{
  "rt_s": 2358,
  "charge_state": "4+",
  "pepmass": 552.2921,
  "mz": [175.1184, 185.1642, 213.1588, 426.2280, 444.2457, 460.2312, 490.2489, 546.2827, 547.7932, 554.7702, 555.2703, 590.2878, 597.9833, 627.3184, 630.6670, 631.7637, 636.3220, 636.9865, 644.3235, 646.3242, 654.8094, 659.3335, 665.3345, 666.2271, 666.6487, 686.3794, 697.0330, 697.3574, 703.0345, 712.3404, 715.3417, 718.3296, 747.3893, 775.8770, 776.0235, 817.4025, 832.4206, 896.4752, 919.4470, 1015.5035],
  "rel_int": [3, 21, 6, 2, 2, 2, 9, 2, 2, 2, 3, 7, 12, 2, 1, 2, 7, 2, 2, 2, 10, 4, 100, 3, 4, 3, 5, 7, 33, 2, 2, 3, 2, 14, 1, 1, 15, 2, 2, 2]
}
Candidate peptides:
1. VLSDKLK(gg)EAETRAEFAER, 99%
PTMs: a diglycine remnant of ubiquitin on K7
Calculated monoisotopic mass: 2205.1390 Da
Intensity explained: 80%
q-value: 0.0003
Protein: Tropomyosin alpha-1 chain (Tpm1, P58771)
Residues the ladder does not order: T11-E17
Interpreted peaks: y16+++ = 665.3345 | y17+++ = 703.0345 | a2 = 185.1642 | y13++ = 832.4206 | y12++ = 775.8770 | y14+++ = 597.9833 | y11++ = 654.8094 | y8++ = 490.2489 | y10++ = 590.2878 | y15+++ = 636.3220 | b2 = 213.1588 | y1 = 175.1184 | y9++ iso1 = 555.2703 | y14++ = 896.4752 | int(LSDK) = 444.2457 | y9++ = 554.7702

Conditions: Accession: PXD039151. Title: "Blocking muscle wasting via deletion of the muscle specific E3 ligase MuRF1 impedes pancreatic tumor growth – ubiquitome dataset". The analysed material came from Mus musculus. Sample conditions: material: tibialis anterior muscle (pooled); extract: diGly (K-ε-GG) ubiquitin remnant peptide enrichment. Proteins were proteolysed with trypsin. Instrument: Orbitrap Fusion Lumos, HCD.